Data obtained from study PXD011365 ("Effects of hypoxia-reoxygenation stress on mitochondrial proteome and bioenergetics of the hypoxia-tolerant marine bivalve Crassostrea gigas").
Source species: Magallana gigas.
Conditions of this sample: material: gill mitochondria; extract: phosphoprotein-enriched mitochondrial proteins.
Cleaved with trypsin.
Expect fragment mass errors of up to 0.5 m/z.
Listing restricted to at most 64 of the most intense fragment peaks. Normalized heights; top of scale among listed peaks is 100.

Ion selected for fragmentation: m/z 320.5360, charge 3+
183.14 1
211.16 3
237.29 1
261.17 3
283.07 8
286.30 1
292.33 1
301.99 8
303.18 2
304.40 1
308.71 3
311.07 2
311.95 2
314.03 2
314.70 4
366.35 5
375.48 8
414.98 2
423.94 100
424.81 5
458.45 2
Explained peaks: b2 211.16, y5++ 301.99, prec-H2O+++ 314.70, y6++ 375.48, y7++ 423.94
Best candidate: IPFEVVKK (prob. 0.99)
PTMs: none
Monoisotopic mass: 958.5852 Da
Mass error: +1.1 ppm
Intensity explained: 75%
Source protein: Proteasome subunit beta (CGI_10011558, K1PVF6)